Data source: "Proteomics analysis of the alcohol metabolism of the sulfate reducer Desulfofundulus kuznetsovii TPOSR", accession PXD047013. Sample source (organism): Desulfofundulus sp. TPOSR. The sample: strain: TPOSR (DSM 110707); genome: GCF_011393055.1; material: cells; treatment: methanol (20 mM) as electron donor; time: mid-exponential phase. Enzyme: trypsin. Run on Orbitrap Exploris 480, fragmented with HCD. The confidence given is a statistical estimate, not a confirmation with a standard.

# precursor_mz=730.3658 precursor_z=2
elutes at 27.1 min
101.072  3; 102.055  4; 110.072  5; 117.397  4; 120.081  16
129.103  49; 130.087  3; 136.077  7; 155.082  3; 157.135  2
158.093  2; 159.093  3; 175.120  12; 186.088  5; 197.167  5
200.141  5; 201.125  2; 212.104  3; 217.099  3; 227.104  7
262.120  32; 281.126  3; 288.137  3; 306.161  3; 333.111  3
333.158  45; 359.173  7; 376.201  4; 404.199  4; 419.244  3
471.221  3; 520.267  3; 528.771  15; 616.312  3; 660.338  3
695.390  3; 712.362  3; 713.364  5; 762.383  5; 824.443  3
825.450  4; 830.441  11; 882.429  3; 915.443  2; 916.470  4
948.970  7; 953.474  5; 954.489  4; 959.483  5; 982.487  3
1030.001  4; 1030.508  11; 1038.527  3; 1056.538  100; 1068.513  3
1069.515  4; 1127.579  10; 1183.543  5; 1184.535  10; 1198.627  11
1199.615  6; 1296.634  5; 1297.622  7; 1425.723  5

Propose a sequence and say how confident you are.
FNAAPEVAQELDR
Estimated confidence: 0.99

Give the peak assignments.
175.120: y_1 | 660.338: y_5 | 830.441: y_7 | 959.483: y_8 | 1056.538: y_9 | 528.771: y_9^2 | 1127.579: y_10 | 1198.627: y_11 | 262.120: b_2 | 333.158: b_3 | 404.199: b_4 | 158.093: y_1-17 | 713.364: y_6-18 | 1038.527: y_9-18 | 376.201: a_4 | 186.088: internal NA | 227.104: internal PE | 101.072: immonium Q | 102.055: immonium E | 120.081: immonium F

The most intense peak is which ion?
The peak at m/z 1056.538 belongs to y_9, i.e. the last 9 residues (PEVAQELDR), charge 1+.

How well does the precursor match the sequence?
Theoretical m/z 730.3624; mass error +4.6 ppm.